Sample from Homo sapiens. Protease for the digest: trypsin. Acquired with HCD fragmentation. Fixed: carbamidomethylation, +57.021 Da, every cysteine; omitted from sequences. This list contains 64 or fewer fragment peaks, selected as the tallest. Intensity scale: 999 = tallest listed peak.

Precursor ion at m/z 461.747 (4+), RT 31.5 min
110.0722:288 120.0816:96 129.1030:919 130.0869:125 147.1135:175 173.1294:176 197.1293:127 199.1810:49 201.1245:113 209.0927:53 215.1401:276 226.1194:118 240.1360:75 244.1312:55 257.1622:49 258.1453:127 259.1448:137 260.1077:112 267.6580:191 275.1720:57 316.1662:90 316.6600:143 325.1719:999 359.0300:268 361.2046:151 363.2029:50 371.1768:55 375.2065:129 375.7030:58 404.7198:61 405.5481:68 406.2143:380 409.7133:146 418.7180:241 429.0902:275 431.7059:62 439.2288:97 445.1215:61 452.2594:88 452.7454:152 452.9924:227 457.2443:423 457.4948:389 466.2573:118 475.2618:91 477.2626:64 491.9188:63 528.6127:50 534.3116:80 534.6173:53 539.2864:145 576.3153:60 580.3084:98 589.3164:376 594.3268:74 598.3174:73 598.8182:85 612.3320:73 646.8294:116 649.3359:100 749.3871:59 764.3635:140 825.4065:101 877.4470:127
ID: ELKGTTHSLLDDKMQK, probability 0.99
Mods: none; Chemical formula: C78H134N22O27S; Calculated monoisotopic mass: 1842.9509 Da; Bonds covered: 11 of 15; Precursor neutral mass: 1842.959 Da; Order not shown by the fragments: E1-L2, G4-T6, S8-L9
Fragment assignments:
110.07 → immonium H
129.10 → y1-H2O
130.09 → y1-NH3
147.11 → y1
173.13 → int. SL-CO
201.12 → int. SL
215.14 → a2
244.13 → int. DK
257.16 → y2-H2O
258.15 → y2-NH3
259.14 → y4-NH3++
260.11 → int. MQ
267.66 → y4++
275.17 → y2
316.17 → y5-H2O++
316.66 → y5-NH3++
325.17 → y5++
375.21 → b7-H2O++
405.55 → y10+++
406.21 → y3
418.72 → b8-H2O++
439.23 → y7++
457.24 → p-H2O++++
457.49 → p-NH3++++
475.26 → b9-H2O++
491.92 → y13+++
534.31 → y4
534.62 → y14+++
539.29 → y9++
589.32 → b11-H2O++
598.32 → b11++
598.82 → b11++ iso1
612.33 → b6-H2O
646.83 → b12-H2O++
649.34 → y5
764.36 → y6
877.45 → y7